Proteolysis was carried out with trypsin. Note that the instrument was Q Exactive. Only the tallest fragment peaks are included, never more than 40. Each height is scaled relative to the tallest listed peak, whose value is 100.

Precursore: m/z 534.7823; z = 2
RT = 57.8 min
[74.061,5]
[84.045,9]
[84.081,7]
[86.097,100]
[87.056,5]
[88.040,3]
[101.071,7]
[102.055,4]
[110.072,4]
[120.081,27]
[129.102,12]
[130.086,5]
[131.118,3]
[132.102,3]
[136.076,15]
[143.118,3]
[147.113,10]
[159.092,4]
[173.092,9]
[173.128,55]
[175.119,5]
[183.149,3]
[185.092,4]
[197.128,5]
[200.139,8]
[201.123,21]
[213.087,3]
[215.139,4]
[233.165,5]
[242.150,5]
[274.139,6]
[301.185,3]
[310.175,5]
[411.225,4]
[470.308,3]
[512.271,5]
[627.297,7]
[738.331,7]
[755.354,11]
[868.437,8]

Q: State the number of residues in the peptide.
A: It has 9 residues.

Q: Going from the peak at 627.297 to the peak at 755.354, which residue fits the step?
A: Gap of 128.057 observed, consistent with residue mass 128.059 for glutamine (Q).

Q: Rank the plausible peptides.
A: SLIQDTTYK (99%)

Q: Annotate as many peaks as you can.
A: 74.061 is immonium T; 84.045 is immonium Q-NH3; 84.081 is immonium K-NH3; 86.097 is immonium L/I; 88.040 is immonium D; 101.071 is immonium Q; 129.102 is y1-H2O; 130.086 is y1-NH3; 136.076 is immonium Y; 147.113 is y1; 173.128 is a2; 201.123 is b2; 242.150 is int IQ; 310.175 is y2; 411.225 is y3; 512.271 is y4; 627.297 is y5; 738.331 is y6-NH3; 755.354 is y6; 868.437 is y7

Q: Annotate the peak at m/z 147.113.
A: The ion y1 gives the peak at m/z 147.113; it corresponds to the last residue (K), charge 1+.

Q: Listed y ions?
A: y1, y2, y3, y4, y5, y6 and y7.

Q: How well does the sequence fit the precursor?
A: Calculated m/z: 534.7822; error: +0.1 ppm.

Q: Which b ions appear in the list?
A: b2.